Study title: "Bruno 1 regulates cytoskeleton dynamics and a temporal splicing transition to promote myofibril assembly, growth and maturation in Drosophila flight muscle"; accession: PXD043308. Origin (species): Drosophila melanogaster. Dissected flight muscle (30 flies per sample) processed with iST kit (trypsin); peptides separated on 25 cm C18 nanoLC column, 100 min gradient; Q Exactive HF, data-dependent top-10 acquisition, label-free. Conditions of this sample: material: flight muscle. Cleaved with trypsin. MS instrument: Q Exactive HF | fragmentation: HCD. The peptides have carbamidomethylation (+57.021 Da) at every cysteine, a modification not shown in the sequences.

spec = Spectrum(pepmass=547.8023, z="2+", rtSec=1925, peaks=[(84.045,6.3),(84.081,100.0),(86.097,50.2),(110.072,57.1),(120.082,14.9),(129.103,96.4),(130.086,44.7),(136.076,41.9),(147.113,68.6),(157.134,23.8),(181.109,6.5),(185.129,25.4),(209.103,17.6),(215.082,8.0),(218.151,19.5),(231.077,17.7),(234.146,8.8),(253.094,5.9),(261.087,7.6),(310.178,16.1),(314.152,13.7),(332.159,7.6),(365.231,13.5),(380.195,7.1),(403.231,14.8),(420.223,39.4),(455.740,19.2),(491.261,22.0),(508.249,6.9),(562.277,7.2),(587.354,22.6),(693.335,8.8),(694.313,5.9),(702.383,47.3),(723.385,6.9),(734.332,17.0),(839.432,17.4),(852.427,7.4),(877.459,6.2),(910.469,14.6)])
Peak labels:
* 147.113 = y1
* 218.151 = y2
* 403.231 = y5
* 587.354 = y7
* 702.383 = y8
* 839.432 = y9
* 420.223 = y9 2+
* 910.469 = y10
* 455.740 = y10 2+
* 491.261 = y11 2+
* 185.129 = b2
* 508.249 = b5
* 877.459 = b10
* 129.103 = y1-H2O
* 130.086 = y1-NH3
* 157.134 = a2
* 181.109 = int AH-CO
* 209.103 = int AH
* 253.094 = int HD
* 84.081 = K-NH3 immonium
* 86.097 = L/I immonium
* 110.072 = H immonium
Top candidate: LAAHDALGGAAK (prob. 99%)
Modified residues: none
Matched intensity: 77%
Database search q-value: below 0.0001
Source protein: Short stop, isoform H (shot, A1Z9J3)
Protein positions: 6245-6256
Observed mass: 1093.590 Da
Order not fixed by the main ion series: A6-L7, G8-A10